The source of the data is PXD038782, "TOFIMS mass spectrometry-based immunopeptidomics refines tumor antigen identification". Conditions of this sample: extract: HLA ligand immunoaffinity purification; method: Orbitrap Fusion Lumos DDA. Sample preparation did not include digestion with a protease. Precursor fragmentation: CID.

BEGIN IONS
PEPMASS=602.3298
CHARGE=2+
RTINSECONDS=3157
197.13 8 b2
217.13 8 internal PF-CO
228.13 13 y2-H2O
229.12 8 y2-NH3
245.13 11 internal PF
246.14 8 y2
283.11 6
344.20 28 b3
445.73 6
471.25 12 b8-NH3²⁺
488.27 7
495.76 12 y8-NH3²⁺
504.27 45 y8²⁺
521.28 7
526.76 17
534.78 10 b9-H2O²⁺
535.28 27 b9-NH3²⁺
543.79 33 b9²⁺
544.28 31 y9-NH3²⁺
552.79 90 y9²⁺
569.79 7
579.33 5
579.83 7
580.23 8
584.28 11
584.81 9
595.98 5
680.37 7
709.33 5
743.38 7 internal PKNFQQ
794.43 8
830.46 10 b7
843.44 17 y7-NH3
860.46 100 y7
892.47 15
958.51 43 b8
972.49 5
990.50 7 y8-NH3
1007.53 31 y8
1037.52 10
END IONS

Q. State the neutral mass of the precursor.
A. It comes to 1202.645 Da, via (m/z − 1.00728) × 2.

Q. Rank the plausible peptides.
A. VPFPKNFQQV
Conf.: 0.99
Alternatives: -